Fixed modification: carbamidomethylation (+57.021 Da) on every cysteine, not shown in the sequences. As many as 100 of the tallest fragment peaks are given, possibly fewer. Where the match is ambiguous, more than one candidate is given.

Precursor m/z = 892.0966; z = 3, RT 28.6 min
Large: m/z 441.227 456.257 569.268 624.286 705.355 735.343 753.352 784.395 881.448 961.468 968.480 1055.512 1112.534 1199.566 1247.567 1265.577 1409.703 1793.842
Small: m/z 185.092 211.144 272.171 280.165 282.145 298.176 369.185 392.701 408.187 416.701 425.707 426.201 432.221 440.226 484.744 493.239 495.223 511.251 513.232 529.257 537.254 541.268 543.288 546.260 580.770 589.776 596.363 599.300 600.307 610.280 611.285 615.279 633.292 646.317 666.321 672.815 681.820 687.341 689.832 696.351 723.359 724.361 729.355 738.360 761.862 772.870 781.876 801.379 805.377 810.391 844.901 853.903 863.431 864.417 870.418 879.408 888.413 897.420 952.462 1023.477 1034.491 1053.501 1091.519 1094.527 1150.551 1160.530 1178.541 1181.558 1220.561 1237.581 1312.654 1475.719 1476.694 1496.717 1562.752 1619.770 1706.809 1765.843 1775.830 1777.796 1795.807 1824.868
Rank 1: PDRAEPSPPSGSSPLSGSSPPSGSPSPR
Confidence: confident, 99%
Not ruled out: none
Theoretical neutral mass: 2673.2631 Da
Explained intensity: 90%
Bonds covered: 23 of 27
Measured neutral mass: 2673.268 Da
Order not fixed by the main ion series: P1-R3, P25-S26, P27-R28
Peak identities: 881.448 y9+, 441.227 y9++, 1199.566 y13+, 1112.534 y12+, 784.395 y8+, 753.352 b7+, 1265.577 b13+, 968.480 y10+, 1409.703 y15+, 569.268 b5+, 961.468 y21++, 1247.567 b13-H2O+, 1055.512 y11+, 705.355 y15++, 1793.842 b19+, 735.343 b7-H2O+, 624.286 b13-H2O++, 456.257 y4+, 392.701 y8++, 1237.581 a13+, 888.413 b19-H2O++, 687.341 y7+, 897.420 b19++, 1775.830 b19-H2O+, 1312.654 y14+, 633.292 b13++, 738.360 b15++, 1178.541 b12+, 781.876 b16++, 672.815 b14-H2O++, 810.391 b17++, 681.820 b14++, 600.307 y6+, 298.176 int. SPL, 853.903 b18++, 589.776 b12++, 844.901 b18-H2O++, 185.092 a2+, 1091.519 b11+, 1034.491 b10+, 580.770 b12-H2O++, 426.201 int. PPSGS, 1475.719 b15+, 696.351 y15-H2O++, 1765.843 a19+, 211.144 int. PL, 772.870 b16-H2O++, 1181.558 y13-H2O+, 801.379 b17-H2O++, 282.145 int. PSP, 729.355 b15-H2O++, 543.288 y5+, 513.232 int. PPSGSS, 425.707 b8++, 1053.501 y23++, 1160.530 b12-H2O+, 1706.809 b18+, 1150.551 a12+, 864.417 y19++, 1824.868 y20+, 272.171 y2+, 280.165 int. SPL-H2O, 546.260 b11++, 952.462 y21-H2O++, 1619.770 b17+, 484.744 y10++, 863.431 y9-H2O+, 440.226 b4+, 666.321 b6+, 1562.752 b16+, 537.254 b11-H2O++, 369.185 b3+, 1094.527 y12-H2O+, 416.701 b8-H2O++, 432.221 y9-H2O++

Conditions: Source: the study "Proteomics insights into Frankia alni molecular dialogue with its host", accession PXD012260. The sample was obtained from Frankia alni ACN14a. Digestion: trypsin. The mass spectrometer used for acquisition was Q Exactive.